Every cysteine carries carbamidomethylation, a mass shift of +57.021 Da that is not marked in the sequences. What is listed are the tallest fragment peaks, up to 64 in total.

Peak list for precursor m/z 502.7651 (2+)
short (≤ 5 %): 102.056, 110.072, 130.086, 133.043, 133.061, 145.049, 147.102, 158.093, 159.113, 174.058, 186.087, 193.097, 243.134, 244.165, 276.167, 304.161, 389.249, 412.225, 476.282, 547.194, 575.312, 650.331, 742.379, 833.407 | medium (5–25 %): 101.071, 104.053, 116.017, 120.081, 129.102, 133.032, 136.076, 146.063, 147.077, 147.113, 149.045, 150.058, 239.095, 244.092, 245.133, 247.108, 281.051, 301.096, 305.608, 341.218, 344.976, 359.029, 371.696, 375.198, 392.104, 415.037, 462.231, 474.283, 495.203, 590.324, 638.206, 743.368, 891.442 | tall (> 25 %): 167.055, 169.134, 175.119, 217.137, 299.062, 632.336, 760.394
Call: LMQGLSAER - very strong, 99%
Mods: none; Precursor error: +3.6 ppm; Share of listed intensity explained: 32%; Bonds covered: 8 of 8; Protein: PhoD-like phosphatase domain-containing protein (CHLRE_01g045150v5, A0A2K3E7N7); Position in protein: 452-460; Neutral mass: 1003.516 Da; Residues the ladder does not order: none
What each peak is: 101.071 (Imm-Q), 102.056 (Imm-E), 104.053 (Imm-M), 158.093 (y1-NH3), 175.119 (y1), 217.137 (a2), 245.133 (b2), 304.161 (y2), 371.696 (y7-H2O 2+), 375.198 (y3), 462.231 (y4), 575.312 (y5), 632.336 (y6), 742.379 (y7-H2O), 743.368 (y7-NH3), 760.394 (y7), 891.442 (y8)

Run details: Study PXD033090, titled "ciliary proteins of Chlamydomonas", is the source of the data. Source organism: Chlamydomonas reinhardtii. Peptides were produced with trypsin as the protease. The instrument in this experiment was Q Exactive HF; ions were fragmented by HCD.